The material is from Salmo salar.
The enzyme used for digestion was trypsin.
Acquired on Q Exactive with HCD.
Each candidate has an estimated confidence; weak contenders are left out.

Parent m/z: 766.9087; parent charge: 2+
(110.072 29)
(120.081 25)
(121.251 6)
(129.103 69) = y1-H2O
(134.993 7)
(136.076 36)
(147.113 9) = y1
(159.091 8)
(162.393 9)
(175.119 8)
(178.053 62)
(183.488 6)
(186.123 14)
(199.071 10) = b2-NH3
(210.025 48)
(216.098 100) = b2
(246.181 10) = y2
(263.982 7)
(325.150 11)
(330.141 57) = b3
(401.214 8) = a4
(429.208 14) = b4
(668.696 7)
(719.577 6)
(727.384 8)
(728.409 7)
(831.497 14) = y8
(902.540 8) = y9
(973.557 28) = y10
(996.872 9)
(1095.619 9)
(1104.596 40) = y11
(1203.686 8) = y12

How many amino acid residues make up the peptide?
It contains 15 residues.

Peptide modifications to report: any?
No modifications to list.

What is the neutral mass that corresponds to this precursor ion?
Result 1531.803 Da; calc: (m/z − 1.00728) × 2.

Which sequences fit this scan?
SQNVMAASSIANIVK, 99%

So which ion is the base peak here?
m/z 216.098 is due to b2, that is, the first 2 residues (SQ), charge 1+.

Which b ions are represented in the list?
b2, b3 and b4.

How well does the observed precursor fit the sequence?
theoretical_mz=766.9087; error=0.0 ppm.

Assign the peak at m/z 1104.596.
Ion: y11. m/z: 1104.596. Corresponds to the last 11 residues (MAASSIANIVK), charge 1+.